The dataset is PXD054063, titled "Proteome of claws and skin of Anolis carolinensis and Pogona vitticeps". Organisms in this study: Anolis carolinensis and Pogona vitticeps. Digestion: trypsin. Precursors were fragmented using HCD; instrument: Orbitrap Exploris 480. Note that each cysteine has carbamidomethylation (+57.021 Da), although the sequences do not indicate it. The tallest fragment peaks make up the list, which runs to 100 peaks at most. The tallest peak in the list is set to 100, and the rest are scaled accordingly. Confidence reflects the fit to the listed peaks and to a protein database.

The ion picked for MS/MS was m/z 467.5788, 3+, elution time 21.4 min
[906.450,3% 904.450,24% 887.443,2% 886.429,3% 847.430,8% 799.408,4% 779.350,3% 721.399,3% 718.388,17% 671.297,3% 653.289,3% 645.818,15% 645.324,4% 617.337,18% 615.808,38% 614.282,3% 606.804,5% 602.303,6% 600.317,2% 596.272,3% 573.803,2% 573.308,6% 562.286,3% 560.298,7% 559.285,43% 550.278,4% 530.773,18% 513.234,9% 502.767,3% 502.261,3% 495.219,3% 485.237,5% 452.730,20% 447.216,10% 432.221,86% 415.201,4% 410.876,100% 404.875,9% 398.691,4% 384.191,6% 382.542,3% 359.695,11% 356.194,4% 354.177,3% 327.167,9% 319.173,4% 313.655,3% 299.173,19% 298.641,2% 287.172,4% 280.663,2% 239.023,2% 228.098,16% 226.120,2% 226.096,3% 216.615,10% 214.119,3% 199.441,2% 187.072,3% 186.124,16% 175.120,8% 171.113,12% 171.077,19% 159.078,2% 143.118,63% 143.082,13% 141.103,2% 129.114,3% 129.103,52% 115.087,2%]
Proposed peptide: GLP[Oxidation]GGVGETGKP[Oxidation]GSR, probability 0.75; other, probability 0.25
Observed mass: 1399.715 Da
Fragment matches: 410.876: y13 3+, 432.221: y4, 143.118: a2, 559.285: y12 2+, 615.808: y13 2+, 904.450: y9, 452.730: y9 2+, 299.173: GKP[Oxidation] internal, 171.077: P[Oxidation]G internal, 530.773: y11 2+, 617.337: y6, 718.388: y7, 186.124: GK internal, 228.098: P[Oxidation]GG internal, 143.082: P[Oxidation]G-CO internal, 171.113: b2, 359.695: y7 2+, 216.615: y4 2+, 327.167: P[Oxidation]GGV internal, 513.234: P[Oxidation]GGVGE internal, 175.120: y1, 847.430: y8, 384.191: P[Oxidation]GGVG internal, 606.804: y13-H2O 2+, 287.172: TGK internal, 319.173: y3, 356.194: GKP[Oxidation]G internal, 550.278: y12-H2O 2+, 187.072: GE internal, 502.767: y10 2+ isotope, 214.119: GGV internal, 502.261: y10 2+, 129.114: immonium R, 159.078: TG internal, 600.317: y6-NH3, 280.663: y5 2+